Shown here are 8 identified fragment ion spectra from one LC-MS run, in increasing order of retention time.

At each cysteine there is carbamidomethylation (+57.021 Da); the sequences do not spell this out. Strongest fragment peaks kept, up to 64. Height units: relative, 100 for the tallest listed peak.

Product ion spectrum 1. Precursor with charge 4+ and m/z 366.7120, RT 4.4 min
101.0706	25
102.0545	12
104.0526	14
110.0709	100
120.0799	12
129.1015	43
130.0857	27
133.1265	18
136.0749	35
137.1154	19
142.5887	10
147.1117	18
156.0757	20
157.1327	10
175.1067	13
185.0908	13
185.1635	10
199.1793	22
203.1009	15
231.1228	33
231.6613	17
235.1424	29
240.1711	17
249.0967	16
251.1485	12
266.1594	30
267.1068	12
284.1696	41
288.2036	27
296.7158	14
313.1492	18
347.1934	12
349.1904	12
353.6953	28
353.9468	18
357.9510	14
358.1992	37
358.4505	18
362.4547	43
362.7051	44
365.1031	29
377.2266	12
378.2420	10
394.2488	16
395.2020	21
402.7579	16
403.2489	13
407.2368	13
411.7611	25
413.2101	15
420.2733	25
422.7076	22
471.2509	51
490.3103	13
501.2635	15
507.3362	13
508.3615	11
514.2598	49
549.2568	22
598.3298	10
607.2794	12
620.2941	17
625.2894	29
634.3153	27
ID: KKHLITTQTEHK - confident, 99%
Modifications: none; Molecular formula: C64H110N20O19; Protein match: Cysteine desulfurase (NFS1, Q9Y697)
What each peak is: y1 at 147.11 | y2 at 284.17 | y2^2 at 142.59 | y3 at 413.21 | y4 at 514.26 | y7^2 at 422.71 | b2^2 at 129.10 | b3 at 394.25 | b4 at 507.34 | b7^2 at 411.76 | y1-NH3 at 130.09 | y2-H2O at 266.16 | y3-H2O at 395.20 | y5-NH3 at 625.29 | y5-NH3^2 at 313.15 | b2-NH3 at 240.17 | b3-NH3 at 377.23 | b4-NH3 at 490.31 | b7-H2O^2 at 402.76 | b7-NH3^2 at 403.25 | parent-NH3^4 at 362.45 | imm. Q at 101.07 | imm. E at 102.05 | imm. H at 110.07 | parent-NH3^4 iso1 at 362.71

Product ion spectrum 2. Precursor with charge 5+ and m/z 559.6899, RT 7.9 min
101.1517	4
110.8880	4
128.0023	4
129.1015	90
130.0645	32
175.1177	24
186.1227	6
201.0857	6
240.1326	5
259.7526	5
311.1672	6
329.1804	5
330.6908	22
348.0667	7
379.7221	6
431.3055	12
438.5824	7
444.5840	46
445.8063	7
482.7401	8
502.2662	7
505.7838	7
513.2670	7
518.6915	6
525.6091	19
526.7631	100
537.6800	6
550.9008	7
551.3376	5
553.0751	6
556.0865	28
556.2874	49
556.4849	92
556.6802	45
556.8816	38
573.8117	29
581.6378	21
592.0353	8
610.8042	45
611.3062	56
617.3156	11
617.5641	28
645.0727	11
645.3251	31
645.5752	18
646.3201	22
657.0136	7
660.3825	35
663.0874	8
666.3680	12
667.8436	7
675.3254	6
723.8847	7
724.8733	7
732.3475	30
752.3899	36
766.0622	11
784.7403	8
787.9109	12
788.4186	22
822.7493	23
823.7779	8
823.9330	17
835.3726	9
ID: KAEGGGGGGRPGAPAAGDGKTEQKGGDKKR - probable, 90%
Modifications: none; Molecular formula: C113H192N42O41; Protein match: Heterogeneous nuclear ribonucleoprotein U (HNRNPU, Q00839)
What each peak is: y1 at 175.12 | y3 at 431.31 | y6^2 at 330.69 | y10^2 at 573.81 | y12^2 at 666.37 | y12^3 at 444.58 | y13^2 at 723.88 | y14^2 at 752.39 | y15^2 at 787.91 | y15^3 at 525.61 | y17^3 at 581.64 | y25^3 at 784.74 | y27^3 at 822.75 | b3 at 329.18 | b13^2 at 526.76 | b15^2 at 610.80 | b16^2 at 646.32 | b18^2 at 732.35 | b3-H2O at 311.17 | parent-H2O^5 at 556.09 | parent-NH3^5 at 556.29 | internal-GK at 186.12 | internal-AE at 201.09 | internal-APA at 240.13 | parent-NH3^5 iso1 at 556.48 | parent-NH3^5 iso2 at 556.68 | parent-NH3^5 iso3 at 556.88 | b15^2 iso1 at 611.31 | y15^2 iso1 at 788.42

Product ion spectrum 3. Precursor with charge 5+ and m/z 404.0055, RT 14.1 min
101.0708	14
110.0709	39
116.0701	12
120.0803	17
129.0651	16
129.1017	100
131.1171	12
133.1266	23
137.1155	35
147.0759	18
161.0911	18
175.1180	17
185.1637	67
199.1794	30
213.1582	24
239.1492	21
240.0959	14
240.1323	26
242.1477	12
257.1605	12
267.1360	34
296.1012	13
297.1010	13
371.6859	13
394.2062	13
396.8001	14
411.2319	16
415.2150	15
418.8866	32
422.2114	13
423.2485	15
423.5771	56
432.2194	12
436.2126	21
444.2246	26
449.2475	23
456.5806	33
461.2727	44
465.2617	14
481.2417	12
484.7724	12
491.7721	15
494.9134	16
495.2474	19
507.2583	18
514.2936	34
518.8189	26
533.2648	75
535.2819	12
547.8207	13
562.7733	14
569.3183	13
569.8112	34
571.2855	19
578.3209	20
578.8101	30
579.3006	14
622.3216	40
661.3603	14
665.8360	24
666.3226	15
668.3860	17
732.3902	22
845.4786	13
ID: KQPGSSTSSSSHLAKPSSSR - confident, 99%
Modifications: none; Molecular formula: C81H138N28O32; Protein match: ORC ubiquitin ligase 1 (OBI1, Q5W0B1)
What each peak is: y1 at 175.12 | y4 at 436.21 | y5 at 533.26 | y5^2 at 267.14 | y6 at 661.36 | y7 at 732.39 | y8 at 845.48 | y8^2 at 423.25 | y9^2 at 491.77 | y10^2 at 535.28 | y11^2 at 578.81 | y12^2 at 622.32 | y12^3 at 415.22 | y13^2 at 665.84 | y13^3 at 444.22 | b2 at 257.16 | b4 at 411.23 | b15^3 at 495.25 | b2-H2O at 239.15 | b2-NH3 at 240.13 | b2-H2O^2 at 120.08 | b4-NH3 at 394.21 | b5-NH3 at 481.24 | imm. Q at 101.07 | imm. H at 110.07

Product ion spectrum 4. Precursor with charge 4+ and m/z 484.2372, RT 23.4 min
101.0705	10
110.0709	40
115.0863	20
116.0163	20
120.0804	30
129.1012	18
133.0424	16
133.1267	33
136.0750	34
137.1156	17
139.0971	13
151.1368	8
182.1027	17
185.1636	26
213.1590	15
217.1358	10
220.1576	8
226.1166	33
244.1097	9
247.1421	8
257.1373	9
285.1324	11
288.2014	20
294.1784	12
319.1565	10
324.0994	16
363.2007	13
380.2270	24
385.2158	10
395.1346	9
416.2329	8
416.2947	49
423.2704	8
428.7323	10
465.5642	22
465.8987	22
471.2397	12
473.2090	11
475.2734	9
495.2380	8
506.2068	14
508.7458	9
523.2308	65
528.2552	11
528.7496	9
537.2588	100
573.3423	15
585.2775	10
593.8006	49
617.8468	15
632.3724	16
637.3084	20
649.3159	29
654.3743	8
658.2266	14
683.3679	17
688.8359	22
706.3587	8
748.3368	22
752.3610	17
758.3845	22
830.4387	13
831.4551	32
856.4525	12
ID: KAYCPQIGCSHTDIRK - confident, 99%
Modifications: only the fixed ones; Molecular formula: C81H132N26O25S2; Protein match: E3 SUMO-protein ligase NSE2 (NSMCE2, Q96MF7)
What each peak is: y3 at 416.29 | y5 at 632.37 | y6^2 at 385.22 | y7 at 856.45 | y7^2 at 428.73 | y8^2 at 508.75 | y9^2 at 537.26 | y10^2 at 593.80 | y12^2 at 706.36 | y12^3 at 471.24 | b3 at 363.20 | b3^2 at 182.10 | b4 at 523.23 | b6 at 748.34 | y1-H2O at 129.10 | y9-H2O^2 at 528.26 | y9-NH3^2 at 528.75 | y10-NH3^2 at 585.28 | y11-NH3^2 at 649.32 | b4-NH3 at 506.21 | a4 at 495.24 | internal-PQ at 226.12 | internal-YC at 324.10 | internal-AYC at 395.13 | imm. Q at 101.07 | imm. H at 110.07 | imm. C(cam) at 133.04 | imm. Y at 136.08

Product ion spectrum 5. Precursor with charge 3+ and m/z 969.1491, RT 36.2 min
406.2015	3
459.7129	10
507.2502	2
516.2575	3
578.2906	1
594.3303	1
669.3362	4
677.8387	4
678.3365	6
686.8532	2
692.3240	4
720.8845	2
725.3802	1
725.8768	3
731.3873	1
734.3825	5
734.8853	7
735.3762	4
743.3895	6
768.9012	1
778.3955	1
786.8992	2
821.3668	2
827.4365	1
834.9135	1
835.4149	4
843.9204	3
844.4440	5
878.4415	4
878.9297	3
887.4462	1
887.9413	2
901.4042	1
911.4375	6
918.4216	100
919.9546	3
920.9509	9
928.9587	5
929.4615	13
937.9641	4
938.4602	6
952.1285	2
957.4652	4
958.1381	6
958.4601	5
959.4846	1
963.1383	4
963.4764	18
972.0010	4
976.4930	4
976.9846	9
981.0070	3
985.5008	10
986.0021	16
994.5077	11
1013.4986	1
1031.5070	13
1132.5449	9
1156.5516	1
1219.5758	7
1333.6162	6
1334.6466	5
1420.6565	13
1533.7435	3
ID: QKTHVHIGEGPSTISNSTIPENATSSGR - confident, 99%
Modifications: none; Molecular formula: C120H197N39O45; Protein match: TBC1 domain family member 4 (TBC1D4, O60343)
What each peak is: y4 at 406.20 | y5 at 507.25 | y6 at 578.29 | y7 at 692.32 | y8 at 821.37 | y9 at 918.42 | y9^2 at 459.71 | y10 at 1031.51 | y10^2 at 516.26 | y11 at 1132.54 | y12 at 1219.58 | y13 at 1333.62 | y14 at 1420.66 | y15 at 1533.74 | y19^2 at 938.46 | y23^2 at 1156.55 | b5 at 594.33 | b6 at 731.39 | b13^2 at 686.85 | b14^2 at 743.39 | b15^2 at 786.90 | b16^2 at 843.92 | b17^2 at 887.45 | b18^2 at 937.96 | b19^2 at 994.51 | y9-NH3 at 901.40 | b7-NH3 at 827.44 | b9-NH3 at 1013.50 | b13-H2O^2 at 677.84 | b13-NH3^2 at 678.34 | b14-H2O^2 at 734.38 | b14-NH3^2 at 734.89 | b15-NH3^2 at 778.40 | b16-H2O^2 at 834.91 | b16-NH3^2 at 835.41 | b17-H2O^2 at 878.44 | b17-NH3^2 at 878.93 | b18-H2O^2 at 928.96 | b18-NH3^2 at 929.46 | b19-H2O^2 at 985.50 | b19-NH3^2 at 986.00 | parent-H2O^3 at 963.14 | parent-NH3^3 at 963.48 | b17^2 iso1 at 887.94

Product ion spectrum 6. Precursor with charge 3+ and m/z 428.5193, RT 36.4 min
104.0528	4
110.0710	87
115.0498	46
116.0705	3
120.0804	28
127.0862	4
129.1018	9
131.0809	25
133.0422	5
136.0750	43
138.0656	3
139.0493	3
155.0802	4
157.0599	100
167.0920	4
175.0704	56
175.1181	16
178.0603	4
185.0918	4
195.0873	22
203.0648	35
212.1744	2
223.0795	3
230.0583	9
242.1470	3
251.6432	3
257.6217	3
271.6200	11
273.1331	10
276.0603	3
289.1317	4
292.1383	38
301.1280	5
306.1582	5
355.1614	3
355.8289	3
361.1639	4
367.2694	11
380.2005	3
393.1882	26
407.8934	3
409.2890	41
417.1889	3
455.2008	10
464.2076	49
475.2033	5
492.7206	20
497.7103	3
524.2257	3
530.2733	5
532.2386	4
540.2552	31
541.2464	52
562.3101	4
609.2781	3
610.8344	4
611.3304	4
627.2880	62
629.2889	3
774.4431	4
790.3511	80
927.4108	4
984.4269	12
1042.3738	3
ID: SDPGHYSFSMR - confident, 99%
Modifications: none; Molecular formula: C55H78N16O18S; Protein match: Proteasome subunit beta type-8 (PSMB8, P28062)
What each peak is: y1 at 175.12 | y2 at 306.16 | y3 at 393.19 | y4 at 540.26 | y5 at 627.29 | y6 at 790.35 | y7 at 927.41 | y7^2 at 464.21 | y8 at 984.43 | y8^2 at 492.72 | y9^2 at 541.25 | y9^3 at 361.16 | b2 at 203.06 | y2-NH3 at 289.13 | y5-H2O at 609.28 | y7-H2O^2 at 455.20 | y9-H2O^2 at 532.24 | a2 at 175.07 | internal-PG-CO at 127.09 | internal-PG at 155.08 | internal-GH-CO at 167.09 | internal-GH at 195.09 | internal-HY-CO at 273.13 | internal-PGH at 292.14 | internal-HY at 301.13 | imm. M at 104.05 | imm. H at 110.07 | imm. F at 120.08 | imm. Y at 136.08

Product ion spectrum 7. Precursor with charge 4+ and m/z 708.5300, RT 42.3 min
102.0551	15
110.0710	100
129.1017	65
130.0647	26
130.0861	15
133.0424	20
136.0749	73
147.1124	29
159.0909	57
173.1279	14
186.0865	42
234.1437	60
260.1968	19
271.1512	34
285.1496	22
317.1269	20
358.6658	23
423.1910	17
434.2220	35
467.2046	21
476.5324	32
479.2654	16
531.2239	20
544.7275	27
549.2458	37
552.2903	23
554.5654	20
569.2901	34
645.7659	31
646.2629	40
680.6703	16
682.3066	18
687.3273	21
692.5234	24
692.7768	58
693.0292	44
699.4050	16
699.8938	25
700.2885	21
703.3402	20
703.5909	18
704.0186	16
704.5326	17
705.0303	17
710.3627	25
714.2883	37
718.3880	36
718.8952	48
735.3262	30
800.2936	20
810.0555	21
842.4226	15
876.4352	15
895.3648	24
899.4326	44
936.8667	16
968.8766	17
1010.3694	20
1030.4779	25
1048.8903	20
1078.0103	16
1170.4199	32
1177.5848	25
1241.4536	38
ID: FRQHM(ox)ENEMAHYACDCWDAESK - confident, 98%
Modifications: oxidation on M5; Molecular formula: C117H167N35O40S4; Protein match: Glycine--tRNA ligase (GARS1, P41250)
What each peak is: y1 at 147.11 | y2 at 234.14 | y4 at 434.22 | y5 at 549.25 | y6 at 735.33 | y7 at 895.36 | y8 at 1010.37 | y9 at 1170.42 | y10 at 1241.45 | b4 at 569.29 | b4^2 at 285.15 | b5^2 at 358.67 | b6^2 at 423.19 | b8^2 at 544.73 | b10^2 at 645.77 | b11^2 at 714.29 | b11^3 at 476.53 | b13^3 at 554.57 | b15^2 at 968.88 | b15^3 at 646.26 | b16^2 at 1048.89 | y1-H2O at 129.10 | y1-NH3 at 130.09 | parent-H2O^4 at 704.02 | imm. E at 102.06 | imm. H at 110.07 | imm. C(cam) at 133.04 | imm. Y at 136.07 | imm. W at 159.09

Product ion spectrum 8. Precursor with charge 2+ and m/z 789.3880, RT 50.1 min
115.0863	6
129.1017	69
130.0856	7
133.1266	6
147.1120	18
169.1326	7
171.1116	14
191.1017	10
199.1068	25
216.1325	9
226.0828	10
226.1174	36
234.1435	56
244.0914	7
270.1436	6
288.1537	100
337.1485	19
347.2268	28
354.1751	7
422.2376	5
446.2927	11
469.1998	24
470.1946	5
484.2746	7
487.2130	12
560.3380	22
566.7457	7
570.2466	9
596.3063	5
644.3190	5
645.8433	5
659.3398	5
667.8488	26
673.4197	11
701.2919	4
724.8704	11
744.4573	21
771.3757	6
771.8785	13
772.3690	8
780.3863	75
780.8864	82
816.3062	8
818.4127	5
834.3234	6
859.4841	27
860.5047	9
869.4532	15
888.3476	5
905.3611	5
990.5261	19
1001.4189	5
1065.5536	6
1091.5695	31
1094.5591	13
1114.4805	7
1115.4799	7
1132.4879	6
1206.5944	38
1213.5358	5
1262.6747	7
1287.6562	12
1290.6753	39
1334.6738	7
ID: ENKDTMDAINVLSK - probable, 90%
Modifications: none; Molecular formula: C65H112N18O25S; Protein match: Pseudouridylate synthase 7 homolog (PUS7, Q96PZ0)
What each peak is: y1 at 147.11 | y2 at 234.14 | y3 at 347.23 | y4 at 446.29 | y5 at 560.34 | y6 at 673.42 | y7 at 744.46 | y8 at 859.48 | y9 at 990.53 | y10 at 1091.57 | y11 at 1206.59 | y12^2 at 667.85 | y13^2 at 724.87 | b2 at 244.09 | b4 at 487.21 | b7 at 834.32 | b8 at 905.36 | b10 at 1132.49 | b10^2 at 566.75 | y1-H2O at 129.10 | y1-NH3 at 130.09 | y2-H2O at 216.13 | y12-NH3^2 at 659.34 | b2-H2O at 226.08 | b3-H2O at 354.18 | b4-H2O at 469.20 | b5-H2O at 570.25 | b6-H2O at 701.29 | b9-NH3 at 1001.42 | b10-H2O at 1114.48 | b11-H2O at 1213.54 | parent-H2O^2 at 780.39 | parent-H2O^2 iso1 at 780.89 | b10-H2O iso1 at 1115.48

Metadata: The biological source of the sample is Homo sapiens. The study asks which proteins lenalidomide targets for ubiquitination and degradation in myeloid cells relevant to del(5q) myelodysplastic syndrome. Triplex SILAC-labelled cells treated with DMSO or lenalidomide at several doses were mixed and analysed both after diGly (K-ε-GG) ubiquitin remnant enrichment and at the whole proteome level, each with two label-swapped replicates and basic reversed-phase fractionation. Sample details: extract: whole proteome; method: triplex SILAC (light/medium/heavy), basic reversed-phase fractionation, Q Exactive; silac mix: light lenalidomide 1 uM, medium lenalidomide 10 uM, heavy DMSO; fraction: 23. Enzyme: trypsin. Ions fragmented via HCD.